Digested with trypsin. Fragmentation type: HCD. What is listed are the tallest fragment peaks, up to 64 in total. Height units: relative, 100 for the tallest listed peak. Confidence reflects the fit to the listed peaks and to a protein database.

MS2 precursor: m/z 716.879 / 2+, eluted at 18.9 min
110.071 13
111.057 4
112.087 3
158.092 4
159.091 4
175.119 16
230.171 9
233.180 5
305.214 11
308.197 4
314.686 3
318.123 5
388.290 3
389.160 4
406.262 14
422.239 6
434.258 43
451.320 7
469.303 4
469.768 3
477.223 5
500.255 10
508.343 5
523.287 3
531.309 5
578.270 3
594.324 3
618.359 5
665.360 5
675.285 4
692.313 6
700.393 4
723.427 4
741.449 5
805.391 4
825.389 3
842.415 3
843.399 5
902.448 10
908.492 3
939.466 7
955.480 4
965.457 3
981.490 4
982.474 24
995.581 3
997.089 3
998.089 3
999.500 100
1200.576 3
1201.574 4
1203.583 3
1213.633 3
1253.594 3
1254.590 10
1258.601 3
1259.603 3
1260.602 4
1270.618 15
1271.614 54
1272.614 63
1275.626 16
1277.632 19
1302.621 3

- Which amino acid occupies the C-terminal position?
  R (arginine).

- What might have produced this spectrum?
  (tmtpro)-EPPLNTAAC(cam)R
How sure: secure

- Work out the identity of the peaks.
  112.087 immonium R-NH3, 158.092 y1-NH3, 175.119 y1, 305.214 intact tag, 308.197 int. PPL, 318.123 y2-NH3, 389.160 y3-NH3, 406.262 a1, 422.239 int. PPLN, 434.258 b1, 477.223 y4, 500.255 y9 2+, 523.287 int. PPLNT, 531.309 b2, 578.270 y5, 594.324 int. PPLNTA, 675.285 y6-NH3, 692.313 y6, 741.449 b4, 805.391 y7, 902.448 y8, 981.490 y9-H2O, 982.474 y9-NH3, 999.500 y9